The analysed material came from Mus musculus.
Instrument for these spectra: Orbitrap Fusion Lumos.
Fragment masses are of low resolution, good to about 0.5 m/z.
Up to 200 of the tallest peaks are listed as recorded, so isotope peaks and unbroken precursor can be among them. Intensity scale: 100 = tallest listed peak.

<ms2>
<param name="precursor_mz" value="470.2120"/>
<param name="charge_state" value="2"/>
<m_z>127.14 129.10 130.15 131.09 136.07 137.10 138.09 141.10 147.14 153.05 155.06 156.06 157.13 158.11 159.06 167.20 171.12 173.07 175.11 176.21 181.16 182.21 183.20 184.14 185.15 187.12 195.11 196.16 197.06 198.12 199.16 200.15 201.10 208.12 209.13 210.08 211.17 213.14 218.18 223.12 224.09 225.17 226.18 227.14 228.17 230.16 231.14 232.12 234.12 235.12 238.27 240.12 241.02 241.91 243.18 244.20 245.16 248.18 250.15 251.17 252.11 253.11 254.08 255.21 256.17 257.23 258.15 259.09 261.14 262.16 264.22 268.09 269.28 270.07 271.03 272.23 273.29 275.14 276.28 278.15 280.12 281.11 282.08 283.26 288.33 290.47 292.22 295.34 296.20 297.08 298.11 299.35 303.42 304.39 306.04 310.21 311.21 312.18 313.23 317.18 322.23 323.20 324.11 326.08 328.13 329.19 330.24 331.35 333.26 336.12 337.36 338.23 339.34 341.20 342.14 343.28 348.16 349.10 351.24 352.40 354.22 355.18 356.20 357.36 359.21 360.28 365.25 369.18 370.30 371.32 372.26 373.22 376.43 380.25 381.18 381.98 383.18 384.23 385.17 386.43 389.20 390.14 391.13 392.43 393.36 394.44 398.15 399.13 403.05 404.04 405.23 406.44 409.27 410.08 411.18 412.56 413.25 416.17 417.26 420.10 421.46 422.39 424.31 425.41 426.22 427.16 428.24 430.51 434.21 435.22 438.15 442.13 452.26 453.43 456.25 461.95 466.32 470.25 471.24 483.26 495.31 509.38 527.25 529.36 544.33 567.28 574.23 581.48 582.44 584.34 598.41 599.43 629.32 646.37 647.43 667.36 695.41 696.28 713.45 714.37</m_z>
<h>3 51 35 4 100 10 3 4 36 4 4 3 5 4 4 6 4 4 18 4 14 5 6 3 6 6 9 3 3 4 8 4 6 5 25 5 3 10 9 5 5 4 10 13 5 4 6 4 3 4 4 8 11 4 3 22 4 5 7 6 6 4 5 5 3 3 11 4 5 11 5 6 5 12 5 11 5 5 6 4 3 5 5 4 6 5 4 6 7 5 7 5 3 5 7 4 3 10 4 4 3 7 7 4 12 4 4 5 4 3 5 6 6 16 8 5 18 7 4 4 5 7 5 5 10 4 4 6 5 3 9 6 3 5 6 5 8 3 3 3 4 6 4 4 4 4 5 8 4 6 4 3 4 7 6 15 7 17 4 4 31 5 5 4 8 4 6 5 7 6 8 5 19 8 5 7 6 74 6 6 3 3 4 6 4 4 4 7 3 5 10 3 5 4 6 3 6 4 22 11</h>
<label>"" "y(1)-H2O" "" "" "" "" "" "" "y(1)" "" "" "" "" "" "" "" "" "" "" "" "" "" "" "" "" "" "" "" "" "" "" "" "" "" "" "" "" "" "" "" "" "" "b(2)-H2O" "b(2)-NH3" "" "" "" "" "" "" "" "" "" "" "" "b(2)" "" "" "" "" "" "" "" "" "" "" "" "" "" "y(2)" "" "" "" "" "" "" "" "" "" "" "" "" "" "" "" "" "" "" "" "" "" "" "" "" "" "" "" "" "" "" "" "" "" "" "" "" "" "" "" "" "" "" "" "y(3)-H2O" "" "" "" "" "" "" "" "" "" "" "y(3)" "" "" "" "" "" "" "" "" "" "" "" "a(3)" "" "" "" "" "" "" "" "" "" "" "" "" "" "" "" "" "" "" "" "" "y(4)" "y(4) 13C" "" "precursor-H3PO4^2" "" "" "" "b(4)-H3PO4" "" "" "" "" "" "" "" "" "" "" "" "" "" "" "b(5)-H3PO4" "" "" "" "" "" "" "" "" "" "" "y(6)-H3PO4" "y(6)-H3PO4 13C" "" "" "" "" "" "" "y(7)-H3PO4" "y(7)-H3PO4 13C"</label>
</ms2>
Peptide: KDS[Phospho]LGPDK
Posterior probability: 99%
Modifications: phosphorylation on S3 | Calculated mass: 938.4110 Da | Intensity explained: 19% | From protein: Anillin (Anln, Q8K298) | Species: Mus musculus | Observed mass: 938.409 Da